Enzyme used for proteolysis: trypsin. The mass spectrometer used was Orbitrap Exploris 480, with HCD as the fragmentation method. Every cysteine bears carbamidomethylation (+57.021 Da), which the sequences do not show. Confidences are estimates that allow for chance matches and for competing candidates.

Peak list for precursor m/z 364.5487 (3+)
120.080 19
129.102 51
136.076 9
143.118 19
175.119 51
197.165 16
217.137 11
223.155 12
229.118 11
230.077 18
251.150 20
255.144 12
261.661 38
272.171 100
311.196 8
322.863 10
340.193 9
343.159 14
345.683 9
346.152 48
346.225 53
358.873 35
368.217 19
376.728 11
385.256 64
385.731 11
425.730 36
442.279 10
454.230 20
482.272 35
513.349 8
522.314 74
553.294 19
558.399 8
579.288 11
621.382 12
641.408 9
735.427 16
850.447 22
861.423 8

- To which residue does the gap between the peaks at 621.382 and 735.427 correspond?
  Spacing 114.045 -> asparagine (N), residue mass 114.043.

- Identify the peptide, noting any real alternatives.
  KIDNVHIPR [0.99]

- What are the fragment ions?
  175.119 y1
272.171 y2
385.256 y3
522.314 y4
261.661 y4++
621.382 y5
311.196 y5++
735.427 y6
368.217 y6++
850.447 y7
425.730 y7++
482.272 y8++
255.144 y2-NH3
454.230 b4-NH3
553.294 b5-NH3
345.683 b6-NH3++
358.873 precursor-NH3+++
223.155 HI-CO internal
229.118 ID internal
230.077 DN internal
251.150 HI internal
343.159 IDN internal